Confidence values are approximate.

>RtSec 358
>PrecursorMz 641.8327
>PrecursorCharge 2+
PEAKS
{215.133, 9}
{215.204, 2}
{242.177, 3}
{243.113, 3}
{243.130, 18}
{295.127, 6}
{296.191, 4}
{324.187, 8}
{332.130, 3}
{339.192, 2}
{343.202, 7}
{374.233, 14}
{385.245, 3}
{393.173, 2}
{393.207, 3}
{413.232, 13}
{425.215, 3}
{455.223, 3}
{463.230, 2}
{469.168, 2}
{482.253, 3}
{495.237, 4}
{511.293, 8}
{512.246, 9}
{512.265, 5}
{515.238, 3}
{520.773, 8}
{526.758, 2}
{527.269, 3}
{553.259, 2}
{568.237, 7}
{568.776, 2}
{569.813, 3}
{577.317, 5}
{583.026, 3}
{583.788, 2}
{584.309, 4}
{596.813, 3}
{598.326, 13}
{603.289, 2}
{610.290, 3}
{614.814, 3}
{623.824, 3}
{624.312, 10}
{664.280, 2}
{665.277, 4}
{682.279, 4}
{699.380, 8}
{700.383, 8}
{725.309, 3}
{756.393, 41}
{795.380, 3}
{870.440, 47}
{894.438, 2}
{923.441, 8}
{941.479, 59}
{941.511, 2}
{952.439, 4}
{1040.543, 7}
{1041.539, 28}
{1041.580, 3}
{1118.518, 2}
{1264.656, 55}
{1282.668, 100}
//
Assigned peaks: 374.233 is y3 +NIK, 511.293 is y4 +H, 598.326 is y5 +S, 699.380 is y6 +T, 756.393 is y7 +G, 870.440 is y8 +N, 941.479 is y9 +A, 1040.543 is y10 +V, 520.773 is y10 2+, 577.317 is y11 2+ +L, 243.130 is b2 +EL, 413.232 is b4 +VA, 527.269 is b5 +N, 584.309 is b6 +G, 455.223 is b9 2+ +TSH, 512.246 is b10 2+ +N, 568.776 is b11 2+ +I, 512.265 is y10-NH3 2+, 324.187 is b3-H2O, 215.133 is a2, 385.245 is a4, 1282.668 is p
Peptide: ELVANGTSHNIK
P(correct): 0.99
Mods: none
Elemental formula: C54H91N17O19
Calculated mass: 1281.6677 Da
Intensity explained: 63%
Backbone bonds with an ion: 11 of 11
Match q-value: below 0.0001
Stretches of unproven order: none

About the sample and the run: Protease used: trypsin.